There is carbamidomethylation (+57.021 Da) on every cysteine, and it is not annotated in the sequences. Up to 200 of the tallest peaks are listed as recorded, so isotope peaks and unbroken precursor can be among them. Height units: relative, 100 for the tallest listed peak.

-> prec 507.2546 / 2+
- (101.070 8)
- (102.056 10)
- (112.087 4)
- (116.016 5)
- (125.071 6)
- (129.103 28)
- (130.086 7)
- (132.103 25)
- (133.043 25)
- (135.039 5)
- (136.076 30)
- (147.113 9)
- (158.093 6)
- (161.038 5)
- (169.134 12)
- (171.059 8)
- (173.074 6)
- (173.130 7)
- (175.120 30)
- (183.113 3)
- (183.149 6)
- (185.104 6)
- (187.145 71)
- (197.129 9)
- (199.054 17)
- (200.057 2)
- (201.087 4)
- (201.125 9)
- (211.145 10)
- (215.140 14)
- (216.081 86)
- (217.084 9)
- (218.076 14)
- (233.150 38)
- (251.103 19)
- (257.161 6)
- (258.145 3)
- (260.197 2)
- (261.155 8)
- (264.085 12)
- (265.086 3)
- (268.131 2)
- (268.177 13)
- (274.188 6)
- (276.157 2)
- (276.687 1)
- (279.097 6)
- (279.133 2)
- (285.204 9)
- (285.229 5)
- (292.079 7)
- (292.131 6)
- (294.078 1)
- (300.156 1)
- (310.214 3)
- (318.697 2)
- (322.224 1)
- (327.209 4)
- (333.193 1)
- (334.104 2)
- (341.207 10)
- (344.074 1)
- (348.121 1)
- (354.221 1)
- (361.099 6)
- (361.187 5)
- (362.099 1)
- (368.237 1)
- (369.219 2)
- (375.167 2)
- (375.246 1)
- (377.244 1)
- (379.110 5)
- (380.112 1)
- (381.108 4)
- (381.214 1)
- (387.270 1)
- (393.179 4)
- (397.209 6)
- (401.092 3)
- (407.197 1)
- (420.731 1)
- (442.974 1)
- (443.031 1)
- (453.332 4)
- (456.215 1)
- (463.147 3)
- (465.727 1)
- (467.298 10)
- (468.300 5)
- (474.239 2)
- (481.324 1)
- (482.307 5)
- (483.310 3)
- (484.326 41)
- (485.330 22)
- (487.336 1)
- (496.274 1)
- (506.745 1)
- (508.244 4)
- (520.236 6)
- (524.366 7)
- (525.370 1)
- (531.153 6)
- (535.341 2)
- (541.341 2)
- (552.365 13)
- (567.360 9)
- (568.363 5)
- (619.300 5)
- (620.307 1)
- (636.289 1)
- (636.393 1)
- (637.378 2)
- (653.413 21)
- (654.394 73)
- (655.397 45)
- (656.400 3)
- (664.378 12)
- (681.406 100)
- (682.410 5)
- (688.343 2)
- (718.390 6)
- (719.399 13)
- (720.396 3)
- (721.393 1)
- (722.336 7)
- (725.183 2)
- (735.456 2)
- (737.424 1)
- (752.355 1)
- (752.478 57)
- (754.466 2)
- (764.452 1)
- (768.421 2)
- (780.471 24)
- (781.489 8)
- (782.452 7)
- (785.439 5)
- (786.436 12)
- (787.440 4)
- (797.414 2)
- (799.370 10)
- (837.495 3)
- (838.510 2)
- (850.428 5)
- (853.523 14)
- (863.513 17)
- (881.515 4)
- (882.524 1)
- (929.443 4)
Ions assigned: 147.11 y_1+ | 276.16 y_2+ | 407.20 y_3+ | 636.29 y_5+ | 799.37 y_6+ | 215.14 b_2+ | 129.10 y_1-H2O+ | 130.09 y_1-NH3+ | 258.15 y_2-H2O+ | 197.13 b_2-H2O+ | 187.15 a_2+ | 101.07 imm(Q) | 102.06 imm(E) | 136.08 imm(Y)
Candidate sequences:
1. TIYQTMEK, moderate, 80%
Neutral mass: 1012.495 Da
Likely co-fragmented peptide: KRPVAEVTI (2+, m/z 506.81): 132.10 y_1+ | 233.15 y_2+ | 285.20 b_2+ | 481.32 b_4+ | 552.37 b_5+ | 681.41 b_6+ | 780.47 b_7+ | 881.52 b_8+

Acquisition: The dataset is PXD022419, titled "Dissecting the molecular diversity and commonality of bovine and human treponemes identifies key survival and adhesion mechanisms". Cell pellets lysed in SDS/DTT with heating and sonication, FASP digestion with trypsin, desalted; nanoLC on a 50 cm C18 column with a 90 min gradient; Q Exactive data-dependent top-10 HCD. Sample details: organism: Treponema sp. T19; material: cell pellet. The sample was digested using trypsin. MS used: Q Exactive.